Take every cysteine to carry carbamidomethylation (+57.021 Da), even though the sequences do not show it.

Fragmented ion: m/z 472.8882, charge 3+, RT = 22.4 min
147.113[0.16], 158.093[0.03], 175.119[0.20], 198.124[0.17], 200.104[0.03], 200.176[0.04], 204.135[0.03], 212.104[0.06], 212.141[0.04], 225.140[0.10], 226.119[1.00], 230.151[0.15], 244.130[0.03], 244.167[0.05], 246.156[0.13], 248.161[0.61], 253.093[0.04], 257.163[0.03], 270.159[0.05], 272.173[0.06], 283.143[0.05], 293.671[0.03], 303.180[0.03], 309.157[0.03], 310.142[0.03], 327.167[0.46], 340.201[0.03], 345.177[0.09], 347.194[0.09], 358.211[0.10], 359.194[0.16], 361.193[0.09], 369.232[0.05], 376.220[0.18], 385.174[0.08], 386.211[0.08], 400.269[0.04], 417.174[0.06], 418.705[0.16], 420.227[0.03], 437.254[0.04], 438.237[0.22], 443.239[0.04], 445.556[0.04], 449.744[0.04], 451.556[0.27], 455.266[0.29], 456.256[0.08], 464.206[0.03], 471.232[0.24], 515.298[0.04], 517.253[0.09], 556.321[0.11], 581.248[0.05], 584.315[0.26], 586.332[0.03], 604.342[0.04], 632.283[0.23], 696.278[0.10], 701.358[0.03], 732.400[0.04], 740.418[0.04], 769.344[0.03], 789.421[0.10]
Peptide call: RQGELHDM(ox)MQR, moderate or RQGELHDMM(ox)QR, very weak
The doubt is over which residue is modified.
Neutral mass: 1415.643 Da
Labelled peaks under the best match: 158.09 -> y1-NH3, 175.12 -> y1, 303.18 -> y2, 361.19 -> b6++, 385.17 -> y6-CH4SO++, 417.17 -> y6++, 418.71 -> b7++, 443.24 -> a4, 451.56 -> precursor-CH4SO+++, 471.23 -> b4, 517.25 -> y4-CH4SO, 556.32 -> a5, 581.25 -> y4, 584.32 -> b5, 632.28 -> y5-CH4SO, 696.28 -> y5, 769.34 -> y6-CH4SO

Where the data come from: Sample origin: Bombyx mori. Experimental condition: material: whole animal; time: pupa, day 3 post-pupation; stage: pupa. Protein digestion was performed with trypsin. Setup: Orbitrap Exploris 480, HCD.